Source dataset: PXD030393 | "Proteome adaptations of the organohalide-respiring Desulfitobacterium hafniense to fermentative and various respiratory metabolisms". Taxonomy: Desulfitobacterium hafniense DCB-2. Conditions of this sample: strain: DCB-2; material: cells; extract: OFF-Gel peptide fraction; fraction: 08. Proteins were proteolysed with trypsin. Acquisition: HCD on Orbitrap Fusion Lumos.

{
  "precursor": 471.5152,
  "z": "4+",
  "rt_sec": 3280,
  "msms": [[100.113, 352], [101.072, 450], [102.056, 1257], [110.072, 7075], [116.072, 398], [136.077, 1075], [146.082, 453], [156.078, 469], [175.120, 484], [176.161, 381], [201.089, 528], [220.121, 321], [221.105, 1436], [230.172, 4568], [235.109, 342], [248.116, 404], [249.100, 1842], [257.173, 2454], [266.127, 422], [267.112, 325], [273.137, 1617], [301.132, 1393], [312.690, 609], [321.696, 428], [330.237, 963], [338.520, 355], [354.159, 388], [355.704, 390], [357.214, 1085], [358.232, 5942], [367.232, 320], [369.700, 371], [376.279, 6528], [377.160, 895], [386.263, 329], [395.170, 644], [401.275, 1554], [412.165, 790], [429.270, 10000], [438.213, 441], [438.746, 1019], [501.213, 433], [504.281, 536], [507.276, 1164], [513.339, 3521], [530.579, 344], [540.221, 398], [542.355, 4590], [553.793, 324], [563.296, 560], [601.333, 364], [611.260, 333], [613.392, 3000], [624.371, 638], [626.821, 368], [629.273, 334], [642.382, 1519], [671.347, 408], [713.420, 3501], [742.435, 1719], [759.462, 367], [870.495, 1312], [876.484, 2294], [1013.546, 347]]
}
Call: (tmt)-QALAEQHYAEHK(tmt) - 99%
Modified residues: a TMT 6/10/11-plex tag on the N-terminus and a TMT 6/10/11-plex tag on K12 | Chemical formula: C78[13C]8H133N21[15N]2O24 | Monoisotopic mass: 1882.0103 Da | Share of listed intensity explained: 88% | Cleavages seen: 11 of 11 | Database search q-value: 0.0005 | Source protein: Nucleoside diphosphate kinase (ndk, B8FZD1) | Cleavage: one end was not made by the enzyme | Order taken from the database: none
Peak assignments: 101.072 [Q immonium], 102.056 [E immonium], 110.072 [H immonium], 136.077 [Y immonium], 201.089 [int AE], 230.172 [whole tag], 235.109 [int YA], 249.100 [int EH-H2O], 257.173 [y2++], 266.127 [int QH], 267.112 [int EH], 273.137 [int HY-CO], 301.132 [int HY], 312.690 [y3-H2O++], 321.696 [y3++], 330.237 [a1], 338.520 [y6+++], 357.214 [y4++], 358.232 [b1], 376.279 [y1], 377.160 [int EQH-H2O], 395.170 [int EQH], 401.275 [a2], 429.270 [b2], 438.746 [y5++], 501.213 [int HYAE], 504.281 [b7++], 507.276 [y6++], 513.339 [y2], 542.355 [b3], 613.392 [b4], 624.371 [y3-H2O], 626.821 [y8-H2O++], 642.382 [y3], 671.347 [y9++], 713.420 [y4], 742.435 [b5], 870.495 [b6], 876.484 [y5], 1013.546 [y6]